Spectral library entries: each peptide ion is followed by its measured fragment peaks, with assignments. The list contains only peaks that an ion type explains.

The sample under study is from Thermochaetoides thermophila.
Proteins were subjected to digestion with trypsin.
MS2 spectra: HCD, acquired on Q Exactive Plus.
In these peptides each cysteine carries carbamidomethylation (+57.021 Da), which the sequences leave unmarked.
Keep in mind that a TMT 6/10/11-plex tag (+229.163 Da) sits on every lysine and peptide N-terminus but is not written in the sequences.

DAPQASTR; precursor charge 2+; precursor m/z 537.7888
112.086,60 "Imm-R-NH3";
158.092,132 "y1-NH3";
175.119,479 "y1";
230.169,316 "intact tag";
259.139,155 "y2-NH3";
276.166,90 "y2";
321.175,150 "y6-H2O²⁺";
345.196,497 "b1";
346.170,82 "y3-NH3";
356.694,80 "y7-H2O²⁺";
388.239,145 "a2";
416.233,424 "b2";
417.208,61 "y4-NH3";
513.283,46 "b3";
528.784,272 "prec-H2O²⁺";
613.346,56 "a4";
641.345,385 "b4";
659.347,469 "y6";
684.385,122 "a5";
712.381,380 "b5";
730.383,999 "y7";
771.418,66 "a6";
781.404,116 "b6-H2O";
799.412,248 "b6";
882.449,46 "b7-H2O";
900.462,130 "b7"
Confidence in the match: 0.99

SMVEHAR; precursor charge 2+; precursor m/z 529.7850
110.071,475 "Imm-H";
112.086,64 "Imm-R-NH3";
158.092,61 "y1-NH3";
175.119,681 "y1";
209.103,43 "internal HA";
229.129,73 "y2-NH3";
230.169,408 "intact tag";
246.155,91 "y2";
267.108,40 "internal EH";
317.201,102 "b1";
366.187,73 "y3-NH3";
383.213,429 "y3";
407.209,297 "b5²⁺";
420.246,42 "a2";
442.728,139 "b6²⁺";
448.241,142 "b2";
512.258,62 "y4";
519.315,90 "a3";
520.778,207 "prec-H2O²⁺";
521.271,664 "prec-NH3²⁺";
547.311,211 "b3";
594.302,45 "y5-NH3";
611.323,96 "y5";
648.356,103 "a4";
676.352,999 "b4";
742.371,162 "y6";
785.415,144 "a5";
813.410,325 "b5";
884.447,190 "b6"
Confidence in the match: 0.99